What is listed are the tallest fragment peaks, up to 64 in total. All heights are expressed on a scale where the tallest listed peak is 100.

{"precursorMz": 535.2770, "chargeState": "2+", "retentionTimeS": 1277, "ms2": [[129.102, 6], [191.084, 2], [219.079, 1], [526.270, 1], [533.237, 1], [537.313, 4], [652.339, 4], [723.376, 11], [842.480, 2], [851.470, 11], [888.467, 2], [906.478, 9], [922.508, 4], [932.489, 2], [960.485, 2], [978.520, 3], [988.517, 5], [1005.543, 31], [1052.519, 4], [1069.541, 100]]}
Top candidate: M[Oxidation]AKADKARY (confident)
Modified residues: oxidation on M1
Chemical formula: C45H76N14O14S
Intensity explained: 68%
Order taken from the database: K6-R8
Annotation: y4 at 537.313 | y5 at 652.339 | y6 at 723.376 | y7 at 851.470 | y8 at 922.508 | b2 at 219.079 | b5 at 533.237 | b8 at 888.467 | a2 at 191.084 | parent-H2O++ at 526.270 | parent at 1069.541

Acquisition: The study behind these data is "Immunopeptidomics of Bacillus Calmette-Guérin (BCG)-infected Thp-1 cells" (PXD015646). The sample: organism: Homo sapiens infected with Mycobacterium bovis BCG; strain: THP-1; material: macrophage-like cells (PMA-differentiated); treatment: infection with BCG-GFP; extract: HLA class I-bound peptides (W6/32 immunoprecipitation); fraction: pooled odd HPLC fractions. The samples were not digested with a protease. MS used: Orbitrap Fusion Lumos.